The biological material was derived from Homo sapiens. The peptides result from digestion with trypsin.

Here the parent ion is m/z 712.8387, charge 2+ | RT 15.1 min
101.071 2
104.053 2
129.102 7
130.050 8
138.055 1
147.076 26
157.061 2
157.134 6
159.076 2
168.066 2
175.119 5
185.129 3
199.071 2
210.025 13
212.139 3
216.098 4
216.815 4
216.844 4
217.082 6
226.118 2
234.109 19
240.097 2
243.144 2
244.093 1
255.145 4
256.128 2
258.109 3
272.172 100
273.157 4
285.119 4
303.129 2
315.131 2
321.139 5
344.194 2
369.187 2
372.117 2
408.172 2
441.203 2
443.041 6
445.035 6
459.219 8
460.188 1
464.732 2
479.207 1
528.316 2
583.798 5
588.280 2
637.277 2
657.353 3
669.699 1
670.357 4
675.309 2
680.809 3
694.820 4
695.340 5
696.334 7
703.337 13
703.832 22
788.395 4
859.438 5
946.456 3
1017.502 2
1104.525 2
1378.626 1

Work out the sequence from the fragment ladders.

Charge 2+ and m/z 712.8387 put the neutral mass of the precursor at 1423.663 Da.

The y ions, taken from the C-terminus, build up from water plus a proton (19.018):
y1 147.076: +128.058 = Q
y2 234.109: +87.033 = S
y3 321.139: +87.030 = S
y4 408.172: +87.033 = S
y5 479.207: +71.035 = A
y7 637.277: +158.070 = possibly A + S, or G + T (order not shown)
Taking the last y ion from MH+ leaves 787.39 = a gap of unknown composition

The b-ion series, read from the N-terminus, with a start of 1.007 (one proton):
b2 185.129: +184.122 = possibly A + L/I (order not shown)
b? 528.316: +343.187 = a gap of unknown composition
b? 657.353: +129.037 = E
b? 788.395: +131.042 = M
b? 859.438: +71.043 = A
b? 946.456: +87.018 = S
b? 1017.502: +71.046 = A
b? 1104.525: +87.023 = S
Spacing between the final b ion and MH+ minus water: 302.13 = a gap of unknown composition

What the steps support is [184.122][343.187]EMASASSSQ; they leave the rest open.

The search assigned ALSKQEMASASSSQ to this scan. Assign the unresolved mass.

AL weighs 184.121, for the gap of 184.122.
SKQ weighs 343.186, for the gap of 343.187.
Whole peptide: calculated 1423.661 Da, measured 1423.663.

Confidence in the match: very high
Annotation: 101.07 = Q immonium; 104.05 = M immonium; 130.05 = y1-NH3; 147.08 = y1; 157.13 = a2; 185.13 = b2; 216.10 = y2-H2O; 217.08 = y2-NH3; 234.11 = y2; 303.13 = y3-H2O; 321.14 = y3; 344.19 = int SKQ; 408.17 = y4; 460.19 = int QEMA; 464.73 = b9-H2O++; 479.21 = y5; 528.32 = b5; 637.28 = y7; 657.35 = b6; 703.83 = precursor-H2O++; 788.40 = b7; 859.44 = b8; 946.46 = b9; 1017.50 = b10; 1104.53 = b11